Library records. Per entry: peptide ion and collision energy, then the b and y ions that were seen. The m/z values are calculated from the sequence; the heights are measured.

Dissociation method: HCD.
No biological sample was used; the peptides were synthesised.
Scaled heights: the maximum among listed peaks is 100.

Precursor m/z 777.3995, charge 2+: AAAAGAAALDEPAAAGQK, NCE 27
143.081 14 b2
147.113 4 y1
214.119 48 b3
275.171 3 y2
285.156 26 b4
332.193 22 y3
342.177 67 b5
403.230 24 y4
413.214 90 b6
474.267 12 y5
484.251 73 b7
500.259 2 y10++
545.304 3 y6
555.289 49 b8
571.296 5 y12++
635.325 2 y14++
642.357 64 y7
668.373 17 b9
670.844 9 y15++
706.362 6 y16++
771.400 35 y8
783.400 8 b10
886.427 99 y9
912.442 8 b11
999.511 96 y10
1070.548 100 y11
1080.532 2 b13
1141.585 76 y12
1212.622 20 y13
1269.643 41 y14
1340.680 6 y15

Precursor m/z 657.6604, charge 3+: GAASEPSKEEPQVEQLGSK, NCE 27
129.066 8 b2
147.113 6 y1
200.103 10 b3
287.135 23 b4
291.166 7 y3
404.250 3 y4
416.178 12 b5
493.269 46 y9++
606.281 5 b12++
622.312 3 y11++
661.352 22 y6
686.359 4 y12++
729.875 5 y13++
760.420 22 y7
778.402 100 y14++
842.923 28 y15++
886.439 20 y16++
888.479 4 y8
921.958 8 y17++
985.531 17 y9
986.443 16 b10
1114.574 3 y10
1243.616 3 y11

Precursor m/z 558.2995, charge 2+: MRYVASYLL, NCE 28
132.102 14 y1
245.186 15 y2
288.149 1 b2
354.679 1 b6++
408.249 1 y3
436.210 4 b7++
451.212 1 b3
492.752 1 b8++
550.281 3 b4
621.318 5 b5
708.350 20 b6
871.413 100 b7
984.497 31 b8

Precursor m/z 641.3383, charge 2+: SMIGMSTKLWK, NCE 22
147.113 51 y1
219.080 100 b2
332.164 23 b3
333.192 17 y2
389.185 8 b4
446.276 8 y3
532.302 46 y9++
675.419 8 y5
762.451 32 y6
893.491 8 y7
950.513 71 y8
1063.597 7 y9

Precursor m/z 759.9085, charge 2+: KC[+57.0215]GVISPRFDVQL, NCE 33
132.102 25 y1
260.160 14 y2
289.133 73 b2
346.154 8 b3
445.223 26 b4
558.307 18 b5
580.798 29 b10++
630.332 11 b11++
645.339 12 b6
694.361 30 b12++
742.392 7 b7
874.478 42 y7
961.510 92 y8
1074.594 100 y9
1160.588 19 b10
1173.663 9 y10
1230.684 90 y11
1259.656 14 b11
1390.715 61 y12

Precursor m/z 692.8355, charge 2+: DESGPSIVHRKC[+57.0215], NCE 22
179.048 6 y1
245.077 6 b2
307.143 6 y2
332.109 3 b3
463.245 14 y3
498.774 23 y8++
527.285 24 y9++
570.801 75 y10++
573.215 3 b6
600.303 21 y4
603.815 100 b11++
635.322 95 y11++
686.299 9 b7
699.372 27 y5
785.368 6 b8
812.456 4 y6
922.427 9 b9
996.541 6 y8
1078.528 5 b10
1140.594 4 y10

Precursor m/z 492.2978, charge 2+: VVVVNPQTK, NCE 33
147.113 3 y1
199.144 86 b2
248.160 8 y2
298.213 15 b3
343.695 1 y6++
376.219 4 y3
393.229 1 y7++
397.281 1 b4
442.764 1 y8++
473.272 100 y4
511.324 1 b5
587.315 50 y5
686.383 50 y6
785.452 94 y7
884.520 11 y8

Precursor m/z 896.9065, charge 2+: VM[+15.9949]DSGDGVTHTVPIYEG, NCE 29
205.082 12 y2
247.111 34 b2
362.138 18 b3
368.145 65 y3
449.170 8 b4
481.229 3 y4
508.211 3 b10++
558.735 14 b11++
578.282 100 y5
608.269 24 b12++
621.218 4 b6
656.796 20 b13++
677.350 4 y6
678.240 2 b7
713.338 12 b14++
777.308 5 b8
794.869 8 b15++
859.391 4 b16++
878.356 3 b9
915.457 3 y8
1015.415 8 b10
1016.505 8 y9
1116.463 34 b11
1172.595 8 y11
1215.531 82 b12
1287.622 2 y12
1312.584 3 b13
1344.643 7 y13
1425.668 30 b14
1431.675 5 y14
1546.702 15 y15
1588.731 3 b15

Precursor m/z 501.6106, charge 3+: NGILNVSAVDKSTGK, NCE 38
147.113 89 y1
172.072 100 b2
204.134 29 y2
285.156 72 b3
305.182 19 y3
367.706 6 y7++
392.214 42 y4
446.740 31 y9++
496.275 17 y10++
520.309 40 y5
553.296 15 y11++
609.838 6 y12++
635.336 49 y6
734.404 32 y7
805.441 36 y8
892.473 85 y9
991.542 21 y10
1105.585 7 y11

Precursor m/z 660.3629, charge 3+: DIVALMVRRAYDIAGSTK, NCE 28
147.113 65 y1
229.118 65 b2
248.160 26 y2
328.187 14 b3
335.193 7 y3
392.214 9 y4
399.224 9 b4
527.813 10 b9++
576.335 45 y6
619.336 9 y11++
702.377 100 b12++
758.919 11 b13++
790.932 10 y14++
794.437 17 b14++
822.948 25 b15++
826.451 25 y15++
866.464 67 b16++
875.985 57 y16++
916.988 87 b17++
925.463 13 y9